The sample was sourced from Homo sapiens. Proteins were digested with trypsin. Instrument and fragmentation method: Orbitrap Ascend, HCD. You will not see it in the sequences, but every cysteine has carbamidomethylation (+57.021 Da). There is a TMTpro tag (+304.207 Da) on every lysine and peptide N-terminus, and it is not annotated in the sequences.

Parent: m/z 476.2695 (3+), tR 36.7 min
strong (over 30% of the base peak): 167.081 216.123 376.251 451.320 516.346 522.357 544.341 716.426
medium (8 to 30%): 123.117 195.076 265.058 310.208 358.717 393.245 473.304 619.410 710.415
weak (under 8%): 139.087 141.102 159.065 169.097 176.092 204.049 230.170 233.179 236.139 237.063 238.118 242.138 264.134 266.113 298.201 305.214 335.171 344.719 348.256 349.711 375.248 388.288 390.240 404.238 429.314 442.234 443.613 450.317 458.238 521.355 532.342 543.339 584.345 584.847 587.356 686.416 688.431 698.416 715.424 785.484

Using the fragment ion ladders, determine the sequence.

For the precursor at m/z 476.2695 in charge state 3+, the neutral mass is 1425.787 Da.

For the y series, read from the C-terminus and start from water plus a proton (19.018):
y1 451.320: +432.302 = K(+304.21)
y2 522.357: +71.037 = A
y3 619.410: +97.053 = P
Last y -> MH+ (whole peptide): 807.38 = an unresolved gap

b ions in order from the N-terminus, measured from a proton (1.007):
b1 376.251: +375.244 = A with the terminal +304.21
b2 473.304: +97.053 = P
b3 544.341: +71.037 = A

b 544.341 plus y 619.410 differs from the neutral mass plus two protons by 264.05 = an unresolved gap

Partial sequence: APA<gap 264.05>PAK.

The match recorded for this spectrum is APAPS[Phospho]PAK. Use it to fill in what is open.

264.05: PS[Phospho], 264.051 by calculation
Whole peptide: calculated 1425.788 Da, measured 1425.787.

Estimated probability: 99%
Annotation:
internal PA-CO: 141.102
internal PA: 169.097
internal PS[Phospho]-CO: 237.063
internal PS[Phospho]: 265.058
whole tag: 305.214
y3^2: 310.208
y4-H3PO4^2: 344.719
a1: 348.256
b1: 376.251
y5-H3PO4^2: 393.245
y5^2: 442.234
parent-H3PO4^3: 443.613
y1: 451.320
b2: 473.304
a3: 516.346
y2: 522.357
b3: 544.341
y3: 619.410
y4-H3PO4: 688.431
b5-H3PO4: 710.415
y5-H3PO4: 785.484